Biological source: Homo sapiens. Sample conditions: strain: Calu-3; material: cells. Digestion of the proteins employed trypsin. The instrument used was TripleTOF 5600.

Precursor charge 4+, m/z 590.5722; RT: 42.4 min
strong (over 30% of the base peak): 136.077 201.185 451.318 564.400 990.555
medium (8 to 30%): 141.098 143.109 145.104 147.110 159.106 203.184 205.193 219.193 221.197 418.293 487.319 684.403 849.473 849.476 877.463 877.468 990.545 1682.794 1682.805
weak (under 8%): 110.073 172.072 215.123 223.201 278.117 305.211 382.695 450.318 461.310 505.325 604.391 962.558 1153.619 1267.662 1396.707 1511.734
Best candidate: [iTRAQ8plex]-RGPC[Methylthio]IIYNEDNGIIK[iTRAQ8plex] [0.99]
Modifications: an iTRAQ 8-plex tag on the N-terminus, methylthio (MMTS) blocking on C4 and an iTRAQ 8-plex tag on K15 | Precursor error: -2.2 ppm | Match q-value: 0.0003 | Taxon: Homo sapiens | Neutral mass: 2358.260 Da
Fragment ions: 451.318 = y1; 564.400 = y2; 461.310 = b1; 382.695 = b4 2+; 877.468 = b5; 990.555 = b6; 1153.619 = b7; 1267.662 = b8; 1396.707 = b9; 1511.734 = b10; 1682.794 = b12; 849.473 = a5; 962.558 = a6; 172.072 = internal NG; 136.077 = imm Y; 305.211 = cleaved tag